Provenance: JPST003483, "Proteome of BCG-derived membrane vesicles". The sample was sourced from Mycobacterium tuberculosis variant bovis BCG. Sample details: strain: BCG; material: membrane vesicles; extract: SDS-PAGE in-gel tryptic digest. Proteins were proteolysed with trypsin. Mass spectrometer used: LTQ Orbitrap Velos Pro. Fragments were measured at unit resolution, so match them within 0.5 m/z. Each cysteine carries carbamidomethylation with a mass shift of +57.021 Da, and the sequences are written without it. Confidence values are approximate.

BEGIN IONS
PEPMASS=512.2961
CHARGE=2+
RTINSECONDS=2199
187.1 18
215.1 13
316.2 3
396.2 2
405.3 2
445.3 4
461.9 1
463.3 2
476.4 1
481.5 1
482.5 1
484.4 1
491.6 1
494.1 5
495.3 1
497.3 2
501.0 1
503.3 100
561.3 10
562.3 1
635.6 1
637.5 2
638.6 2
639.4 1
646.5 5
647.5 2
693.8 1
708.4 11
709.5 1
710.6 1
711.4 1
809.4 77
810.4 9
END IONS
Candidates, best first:
#1 TLTFPGFLK 95%
Mods: none
Formula: C51H78N10O12
Mass error: -2.4 ppm
Matched intensity: 88%
Backbone bonds with an ion: 3 of 8
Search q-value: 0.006
Protein: DNA topoisomerase 1 (topA, P9WG49)
Position in protein: 461-469
Organism: Mycobacterium tuberculosis
Precursor neutral mass: 1022.578 Da
Residues whose order the peaks leave open: T1-L2, P5-K9
Interpreted peaks: 187.1 = a2+, 215.1 = b2+, 316.2 = b3+, 445.3 = b4-H2O+, 463.3 = b4+, 503.3 = precursor-H2O++, 561.3 = y5+, 562.3 = y5+ iso1, 708.4 = y6+, 709.5 = y6+ iso1, 809.4 = y7+, 810.4 = y7+ iso1